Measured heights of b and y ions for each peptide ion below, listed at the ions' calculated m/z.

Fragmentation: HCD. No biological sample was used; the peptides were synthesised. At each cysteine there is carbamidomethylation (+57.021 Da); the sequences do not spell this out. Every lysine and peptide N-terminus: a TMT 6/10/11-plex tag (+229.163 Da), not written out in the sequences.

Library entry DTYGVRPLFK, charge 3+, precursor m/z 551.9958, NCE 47
345.197 54 b1
376.276 51 y1
446.245 58 b2
461.253 9 b6^2
509.780 2 b7^2
523.344 65 y2
566.322 2 b8^2
604.871 2 y8^2
609.308 35 b3
636.428 24 y3
655.395 13 y9^2
666.330 100 b4
733.481 44 y4
765.398 19 b5

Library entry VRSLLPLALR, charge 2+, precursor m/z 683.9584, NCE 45
175.119 100 y1
288.203 8 y2
329.239 24 b1
359.240 5 y3
399.774 16 b5^2
448.300 47 b6^2
472.324 1 y4
485.340 7 b2
504.842 23 b7^2
540.361 9 b8^2
569.377 17 y5
572.372 4 b3
596.903 2 b9^2
682.461 7 y6
685.456 10 b4
795.545 8 y7
798.540 22 b5
882.577 13 y8
895.593 3 b6
1008.677 10 b7
1079.714 9 b8

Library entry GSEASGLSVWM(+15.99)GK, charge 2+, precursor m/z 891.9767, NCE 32
287.192 29 b1
374.224 29 b2
376.276 43 y1
433.297 100 y2
503.266 86 b3
574.303 57 b4
580.333 29 y3
661.335 43 b5
718.357 43 b6
766.412 43 y4
831.441 86 b7
918.473 86 b8
952.512 29 y6
1017.541 86 b9
1203.621 43 b10

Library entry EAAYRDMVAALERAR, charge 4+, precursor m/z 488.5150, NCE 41
175.119 63 y1
201.632 38 y3^2
246.156 30 y2
266.154 7 y4^2
322.696 11 y5^2
358.214 16 y6^2
359.213 39 b1
393.733 42 y7^2
402.257 24 y3
410.729 7 b5^2
430.250 66 b2
443.267 37 y8^2
468.243 100 b6^2
484.258 8 y12^3
501.287 100 b3
507.937 4 y13^3
508.787 61 y9^2
531.300 11 y4
531.616 28 y14^3
533.763 65 b7^2
566.301 47 y10^2
569.301 61 b13^3
583.297 65 b8^2
592.980 8 b14^3
618.816 88 b9^2
644.384 8 y5
654.334 51 b10^2
664.350 21 b4
710.876 5 b11^2
715.421 7 y6
761.401 5 y13^2
775.398 7 b12^2
786.458 12 y7
796.920 4 y14^2

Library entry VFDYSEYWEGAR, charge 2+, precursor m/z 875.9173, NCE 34
175.119 42 y1
246.156 3 y2
303.178 60 y3
329.239 72 b1
432.220 8 y4
476.307 20 b2
591.334 100 b3
618.299 8 y5
754.397 14 b4
781.363 30 y6
841.429 14 b5
910.405 6 y7
970.472 35 b6
997.437 11 y8
1133.535 28 b7
1160.501 58 y9
1275.528 13 y10
1319.615 5 b8
1422.596 28 y11
1448.657 7 b9
1505.679 2 b10
1576.716 4 b11

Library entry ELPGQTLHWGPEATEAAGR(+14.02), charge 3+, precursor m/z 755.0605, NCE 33
189.135 6 y1
246.156 2 y2
317.193 3 y3
359.213 9 b1
388.230 9 y4
458.230 9 y9^2
472.297 22 b2
486.741 1 y10^2
517.273 3 y5
553.314 100 b8^2
579.781 7 y11^2
618.321 8 y6
626.371 4 b4
646.353 29 b9^2
648.310 32 y12^2
674.864 42 b10^2
689.358 12 y7
704.852 3 y13^2
723.391 4 b11^2
754.430 14 b5
787.912 6 b12^2
818.400 2 y8
819.405 2 y15^2
823.430 5 b13^2
855.477 28 b6
873.954 1 b14^2
896.442 6 y17^2
915.453 38 y9
938.476 3 b15^2
952.984 2 y18^2
968.561 54 b7
972.474 84 y10
973.994 1 b16^2
1009.513 1 b17^2
1038.023 1 b18^2
1105.620 7 b8
1158.554 43 y11
1295.613 7 y12

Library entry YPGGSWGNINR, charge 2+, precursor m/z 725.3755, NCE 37
175.119 18 y1
289.162 4 y2
393.234 53 b1
402.246 2 y3
490.286 1 b2
516.289 2 y4
529.262 4 y10^2
547.308 2 b3
573.310 5 y5
604.329 3 b4
691.361 12 b5
759.390 4 y6
846.422 3 y7
877.441 4 b6
903.443 4 y8
934.462 6 b7
960.465 11 y9
1048.505 15 b8
1057.517 100 y10
1161.589 1 b9

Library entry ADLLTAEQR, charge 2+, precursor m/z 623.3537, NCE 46
175.119 45 y1
301.207 13 b1
303.178 46 y2
416.234 100 b2
432.220 3 y3
503.257 6 y4
529.318 60 b3
604.305 5 y5
642.402 33 b4
717.389 4 y6
743.450 14 b5
814.487 4 b6
830.473 19 y7
943.530 1 b7
945.500 3 y8

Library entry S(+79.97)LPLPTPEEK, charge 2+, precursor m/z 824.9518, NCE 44
376.276 75 y1
397.169 43 b1
505.318 42 y2
634.361 13 y3
731.414 100 y4
832.461 11 y5
929.514 40 y6
1042.598 3 y7
1139.651 5 y8

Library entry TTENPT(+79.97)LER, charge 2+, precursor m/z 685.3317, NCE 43
175.119 100 y1
304.162 9 y2
331.218 24 b1
417.246 17 y3
432.266 18 b2
561.308 48 b3
675.351 63 b4
772.404 2 b5

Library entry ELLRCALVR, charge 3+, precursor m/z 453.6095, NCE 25
175.119 64 y1
359.213 18 b1
371.245 18 b4^2
387.271 13 y3
451.260 10 b5^2
458.309 17 y4
472.297 37 b2
486.779 20 b6^2
500.808 29 y8^2
543.321 77 b7^2
585.381 9 b3
592.855 100 b8^2
618.339 42 y5

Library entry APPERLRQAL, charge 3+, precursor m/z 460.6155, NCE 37
132.102 18 y1
203.139 6 y2
301.207 100 b1
378.746 17 y6^2
390.732 11 b5^2
398.260 19 b2
447.274 4 b6^2
487.299 10 y4
491.793 4 y8^2
525.325 19 b7^2
540.320 34 y9^2
600.383 14 y5
624.355 8 b4

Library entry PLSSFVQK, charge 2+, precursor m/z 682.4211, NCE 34
327.223 7 b1
376.276 100 y1
440.307 88 b2
504.334 85 y2
527.339 60 b3
603.403 52 y3
614.371 45 b4
750.471 31 y4
761.440 46 b5
837.503 38 y5
860.508 44 b6
924.535 49 y6
988.567 24 b7
1037.619 15 y7